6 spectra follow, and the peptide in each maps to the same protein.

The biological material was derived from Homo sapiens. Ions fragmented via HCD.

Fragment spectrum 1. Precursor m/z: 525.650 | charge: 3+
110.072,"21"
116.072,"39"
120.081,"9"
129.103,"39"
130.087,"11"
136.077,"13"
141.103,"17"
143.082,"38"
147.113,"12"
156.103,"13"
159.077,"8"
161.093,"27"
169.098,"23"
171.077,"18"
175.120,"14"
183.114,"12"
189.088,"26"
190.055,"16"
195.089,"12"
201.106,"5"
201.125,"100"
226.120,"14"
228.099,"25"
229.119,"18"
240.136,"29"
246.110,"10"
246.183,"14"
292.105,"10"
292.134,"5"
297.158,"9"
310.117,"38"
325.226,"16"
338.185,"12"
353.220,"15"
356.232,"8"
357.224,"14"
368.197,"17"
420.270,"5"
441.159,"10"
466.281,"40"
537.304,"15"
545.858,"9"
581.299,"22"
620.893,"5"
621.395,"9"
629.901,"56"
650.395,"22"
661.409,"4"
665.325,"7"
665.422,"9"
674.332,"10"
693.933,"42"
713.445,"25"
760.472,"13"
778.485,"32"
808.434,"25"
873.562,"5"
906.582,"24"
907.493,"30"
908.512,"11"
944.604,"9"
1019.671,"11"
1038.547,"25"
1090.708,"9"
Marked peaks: 629.901 is y11++; 693.933 is y13++; 129.103 is y1-H2O; 778.485 is y6; 240.136 is internal-APA; 161.093 is a2; 189.088 is b2; 228.099 is b3-H2O; 906.582 is y7; 650.395 is y5; 171.077 is b2-H2O; 537.304 is y4; 353.220 is internal-PAAI; 246.183 is y2; 226.120 is internal-GAP; 136.077 is immonium Y; 147.113 is y1; 130.087 is y1-NH3; 1019.671 is y8; 246.110 is b3; 621.395 is y11-NH3++; 665.422 is y12++; 297.158 is internal-GAPA; 545.858 is y9++; 1090.708 is y9; 356.232 is y3-H2O
Rank 1: STGAPAAIKKLYQVK 0.99

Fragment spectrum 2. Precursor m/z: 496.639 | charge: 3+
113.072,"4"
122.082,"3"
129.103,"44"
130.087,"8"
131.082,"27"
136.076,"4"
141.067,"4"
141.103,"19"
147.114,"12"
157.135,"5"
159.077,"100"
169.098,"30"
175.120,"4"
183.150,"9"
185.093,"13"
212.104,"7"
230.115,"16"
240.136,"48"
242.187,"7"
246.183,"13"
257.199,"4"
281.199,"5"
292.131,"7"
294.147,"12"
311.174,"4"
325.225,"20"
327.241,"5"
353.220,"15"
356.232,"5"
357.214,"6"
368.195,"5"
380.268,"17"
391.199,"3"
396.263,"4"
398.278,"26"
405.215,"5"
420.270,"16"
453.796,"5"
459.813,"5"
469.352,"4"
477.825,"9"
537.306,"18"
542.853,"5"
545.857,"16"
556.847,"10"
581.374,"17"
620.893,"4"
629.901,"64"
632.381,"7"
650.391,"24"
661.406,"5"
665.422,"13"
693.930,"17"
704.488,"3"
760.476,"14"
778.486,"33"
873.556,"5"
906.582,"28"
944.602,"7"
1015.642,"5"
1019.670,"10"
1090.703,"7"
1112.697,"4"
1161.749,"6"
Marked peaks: 159.077 is b2; 629.901 is y11++; 240.136 is internal-APA; 129.103 is y1-H2O; 778.486 is y6; 169.098 is internal-AP; 906.582 is y7; 131.082 is a2; 650.391 is y5; 141.103 is internal-AP-CO; 537.306 is y4; 581.374 is y10++; 693.930 is y13++; 545.857 is y9++; 420.270 is y11+++; 230.115 is b3; 353.220 is internal-PAAI; 246.183 is y2; 665.422 is y12++; 147.114 is y1; 1019.670 is y8; 130.087 is y1-NH3; 1090.703 is y9; 212.104 is b3-H2O; 242.187 is internal-IK; 292.131 is internal-YQ; 357.214 is y3-NH3; 1161.749 is y10; 405.215 is internal-LYQ; 356.232 is y3-H2O; 453.796 is y7++; 141.067 is b2-H2O; 311.174 is internal-APAA; 257.199 is internal-KK; 136.076 is immonium Y; 391.199 is internal-YQV
Rank 1: TGAPAAIKKLYQVK 0.99

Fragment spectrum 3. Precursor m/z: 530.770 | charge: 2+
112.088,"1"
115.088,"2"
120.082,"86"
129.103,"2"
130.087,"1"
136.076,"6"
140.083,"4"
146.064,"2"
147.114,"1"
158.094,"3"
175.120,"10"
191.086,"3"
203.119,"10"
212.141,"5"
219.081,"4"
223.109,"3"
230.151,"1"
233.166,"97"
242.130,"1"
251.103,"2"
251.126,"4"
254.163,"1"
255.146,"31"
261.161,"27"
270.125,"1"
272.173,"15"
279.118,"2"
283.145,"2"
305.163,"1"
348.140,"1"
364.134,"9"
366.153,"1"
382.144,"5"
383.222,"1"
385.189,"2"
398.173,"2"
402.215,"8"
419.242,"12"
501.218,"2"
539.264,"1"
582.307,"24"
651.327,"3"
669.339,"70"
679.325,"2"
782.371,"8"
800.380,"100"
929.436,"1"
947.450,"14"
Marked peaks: 800.380 is y6; 233.166 is a2; 120.082 is immonium F; 669.339 is y5; 255.146 is y2-NH3; 261.161 is b2; 582.307 is y4; 272.173 is y2; 947.450 is y7; 419.242 is y3; 175.120 is y1; 364.134 is internal-MSY-H2O; 782.371 is y6-H2O; 402.215 is y3-NH3; 136.076 is immonium Y; 382.144 is internal-MSY; 219.081 is internal-MS; 158.094 is y1-NH3; 223.109 is internal-SY-CO; 191.086 is internal-MS-CO; 651.327 is y5-H2O; 283.145 is y4-NH3++; 251.103 is internal-SY; 279.118 is internal-FM; 398.173 is internal-SYF; 366.153 is internal-FMS; 112.088 is immonium R-NH3; 348.140 is internal-FMS-H2O; 254.163 is y2-H2O; 929.436 is y7-H2O
Rank 1: LFMSYFPR 0.99

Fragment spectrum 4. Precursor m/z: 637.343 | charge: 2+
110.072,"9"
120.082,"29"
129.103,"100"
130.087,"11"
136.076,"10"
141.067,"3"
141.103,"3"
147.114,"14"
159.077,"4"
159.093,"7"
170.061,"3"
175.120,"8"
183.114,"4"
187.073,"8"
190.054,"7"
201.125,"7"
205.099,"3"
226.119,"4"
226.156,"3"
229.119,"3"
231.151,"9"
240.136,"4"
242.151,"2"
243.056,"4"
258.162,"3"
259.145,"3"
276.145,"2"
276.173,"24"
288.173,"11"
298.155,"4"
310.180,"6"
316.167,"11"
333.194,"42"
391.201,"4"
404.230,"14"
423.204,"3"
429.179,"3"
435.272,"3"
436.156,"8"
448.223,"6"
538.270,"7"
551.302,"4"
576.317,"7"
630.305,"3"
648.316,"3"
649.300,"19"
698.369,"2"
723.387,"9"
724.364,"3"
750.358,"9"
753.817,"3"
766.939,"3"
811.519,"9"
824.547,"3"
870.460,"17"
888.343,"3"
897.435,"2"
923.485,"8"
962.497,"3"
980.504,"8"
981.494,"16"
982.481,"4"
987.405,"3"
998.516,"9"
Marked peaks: 129.103 is y1-H2O; 333.194 is y2; 120.082 is immonium F; 276.173 is b2; 870.460 is y6; 981.494 is y7-NH3; 404.230 is b3; 147.114 is y1; 316.167 is y2-NH3; 130.087 is y1-NH3; 723.387 is y5; 998.516 is y7; 980.504 is y7-H2O; 923.485 is b7-H2O; 159.093 is immonium W; 538.270 is internal-FFKD; 576.317 is y4; 448.223 is y3; 551.302 is b4; 391.201 is internal-FKD; 258.162 is b2-H2O; 423.204 is internal-QFF; 259.145 is b2-NH3; 698.369 is b5
Rank 1: FKQFFKDWK 0.99

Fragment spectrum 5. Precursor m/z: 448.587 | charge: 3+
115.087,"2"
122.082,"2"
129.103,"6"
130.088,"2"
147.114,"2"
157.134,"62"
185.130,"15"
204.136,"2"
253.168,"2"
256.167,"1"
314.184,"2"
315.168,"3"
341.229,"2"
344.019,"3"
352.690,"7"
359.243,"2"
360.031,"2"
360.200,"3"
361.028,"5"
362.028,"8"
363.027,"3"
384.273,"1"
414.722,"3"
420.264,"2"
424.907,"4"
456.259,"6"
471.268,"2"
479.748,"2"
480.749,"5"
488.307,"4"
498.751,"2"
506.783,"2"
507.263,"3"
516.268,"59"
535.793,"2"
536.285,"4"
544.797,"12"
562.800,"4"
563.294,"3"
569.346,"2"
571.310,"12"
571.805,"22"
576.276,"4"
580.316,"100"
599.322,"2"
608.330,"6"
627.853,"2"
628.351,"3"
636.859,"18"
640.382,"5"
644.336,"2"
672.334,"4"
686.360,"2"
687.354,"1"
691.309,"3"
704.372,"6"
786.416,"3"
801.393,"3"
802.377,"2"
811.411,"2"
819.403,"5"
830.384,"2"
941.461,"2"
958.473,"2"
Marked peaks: 580.316 is y10++; 157.134 is a2; 571.805 is y10-NH3++; 636.859 is y11++; 185.130 is b2; 544.797 is y9++; 571.310 is y10-H2O++; 352.690 is y6++; 456.259 is internal-AIRD; 129.103 is y1-H2O; 704.372 is y6; 640.382 is b6; 819.403 is y7; 536.285 is y9-NH3++; 424.907 is y11+++; 801.393 is y7-H2O; 628.351 is y11-NH3++; 315.168 is y3-NH3; 802.377 is y7-NH3; 147.114 is y1; 130.088 is y1-NH3; 599.322 is b11++; 341.229 is internal-AIR; 471.268 is y4-NH3; 958.473 is y8-NH3; 314.184 is y3-H2O; 204.136 is y2; 535.793 is y9-H2O++; 627.853 is y11-H2O++; 686.360 is y6-H2O; 506.783 is b9++; 256.167 is b3
Rank 1: ALAIRDSERQGK 0.99

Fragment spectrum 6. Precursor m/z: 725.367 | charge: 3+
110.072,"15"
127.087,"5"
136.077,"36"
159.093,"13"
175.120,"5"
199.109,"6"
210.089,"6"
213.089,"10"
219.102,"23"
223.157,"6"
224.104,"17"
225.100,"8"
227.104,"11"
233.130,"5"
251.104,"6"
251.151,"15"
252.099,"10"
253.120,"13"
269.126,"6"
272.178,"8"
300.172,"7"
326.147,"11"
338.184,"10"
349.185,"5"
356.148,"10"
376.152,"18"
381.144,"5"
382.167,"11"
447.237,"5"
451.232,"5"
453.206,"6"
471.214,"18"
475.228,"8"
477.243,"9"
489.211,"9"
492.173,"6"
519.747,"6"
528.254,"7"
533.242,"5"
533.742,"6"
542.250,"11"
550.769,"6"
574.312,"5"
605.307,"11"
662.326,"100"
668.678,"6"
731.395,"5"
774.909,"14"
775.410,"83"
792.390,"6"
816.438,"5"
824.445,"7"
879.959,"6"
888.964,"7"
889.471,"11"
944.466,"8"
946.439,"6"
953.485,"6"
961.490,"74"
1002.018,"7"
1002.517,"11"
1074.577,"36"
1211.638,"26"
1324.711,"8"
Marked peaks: 662.326 is y6; 775.410 is y7; 961.490 is y8; 1074.577 is y9; 1211.638 is y10; 251.151 is internal-HL; 110.072 is immonium H; 774.909 is y13++; 159.093 is immonium W; 889.471 is y15++ isotope; 1002.517 is y17++ isotope; 605.307 is y5; 227.104 is internal-PE; 542.250 is b10-NH3++; 252.099 is b3-NH3; 338.184 is internal-SHL; 356.148 is internal-PEE; 477.243 is y4; 1324.711 is y11; 944.466 is y8-NH3; 272.178 is internal-LW-CO; 225.100 is internal-SH; 300.172 is internal-LW; 1002.018 is y17++; 888.964 is y15++; 824.445 is y14++; 953.485 is y16++; 269.126 is b3; 946.439 is b9-NH3; 199.109 is internal-PE-CO; 879.959 is y15-H2O++; 223.157 is internal-HL-CO; 550.769 is b10++; 731.395 is y12++; 349.185 is y3; 175.120 is y1; 381.144 is b4-NH3
Rank 1: NGPEEVSHLHLWIGQQSSR 0.99

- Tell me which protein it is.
  Macrophage-capping protein (CAPG, P40121).

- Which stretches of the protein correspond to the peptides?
  NGPEEVSHLHLWIGQQSSR (53-71), LFMSYFPR (105-112), STGAPAAIKKLYQVK (129-143), TGAPAAIKKLYQVK (130-143), ALAIRDSERQGK (194-205), FKQFFKDWK (340-348).

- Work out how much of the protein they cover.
  Coverage = 63/348 residues = 18%.